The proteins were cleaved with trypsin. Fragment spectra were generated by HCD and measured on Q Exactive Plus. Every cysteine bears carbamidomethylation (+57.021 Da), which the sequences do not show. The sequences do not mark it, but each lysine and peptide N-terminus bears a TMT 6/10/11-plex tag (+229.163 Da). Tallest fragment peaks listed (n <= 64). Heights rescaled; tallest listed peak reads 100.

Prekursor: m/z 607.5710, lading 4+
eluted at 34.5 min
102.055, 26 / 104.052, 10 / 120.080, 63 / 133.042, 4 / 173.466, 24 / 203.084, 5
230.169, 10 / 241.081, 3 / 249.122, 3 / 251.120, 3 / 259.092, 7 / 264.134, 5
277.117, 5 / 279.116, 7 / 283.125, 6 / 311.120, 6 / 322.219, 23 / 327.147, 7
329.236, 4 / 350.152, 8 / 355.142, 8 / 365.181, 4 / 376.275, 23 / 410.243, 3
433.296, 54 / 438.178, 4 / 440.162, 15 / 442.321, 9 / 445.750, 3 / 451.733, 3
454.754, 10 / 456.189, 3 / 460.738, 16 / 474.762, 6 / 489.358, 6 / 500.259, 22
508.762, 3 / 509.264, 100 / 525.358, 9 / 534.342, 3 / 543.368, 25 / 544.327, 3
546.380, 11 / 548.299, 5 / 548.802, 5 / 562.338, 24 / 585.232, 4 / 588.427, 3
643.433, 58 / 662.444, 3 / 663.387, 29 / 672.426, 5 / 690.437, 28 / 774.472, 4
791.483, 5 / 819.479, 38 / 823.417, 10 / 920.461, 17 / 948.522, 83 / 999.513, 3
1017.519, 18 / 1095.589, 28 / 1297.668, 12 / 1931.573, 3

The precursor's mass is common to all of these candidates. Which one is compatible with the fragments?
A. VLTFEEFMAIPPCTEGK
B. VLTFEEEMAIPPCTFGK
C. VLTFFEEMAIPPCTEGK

Option A.

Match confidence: confident
Matched peaks:
102.055  imm E
104.052  imm M
120.080  imm F
133.042  imm C(cam)
203.084  internal MA
230.169  tag ion
241.081  internal EE-H2O
249.122  internal TF
251.120  internal FM-CO
259.092  internal EE
277.117  internal FE
279.116  internal FM
329.236  b1
350.152  internal FMA
355.142  internal PPC
376.275  y1
433.296  y2
442.321  b2
451.733  y6-H2O²⁺
456.189  internal PPCT
460.738  y6²⁺
500.259  y7-H2O²⁺
509.264  y7²⁺
525.358  b3-H2O
543.368  b3
544.327  y3-H2O
562.338  y3
585.232  internal PPCTE
662.444  a4
663.387  y4
672.426  b4-H2O
690.437  b4
791.483  a5
819.479  b5
823.417  y5
920.461  y6
948.522  b6
999.513  y7-H2O
1017.519  y7
1095.589  b7
1297.668  b9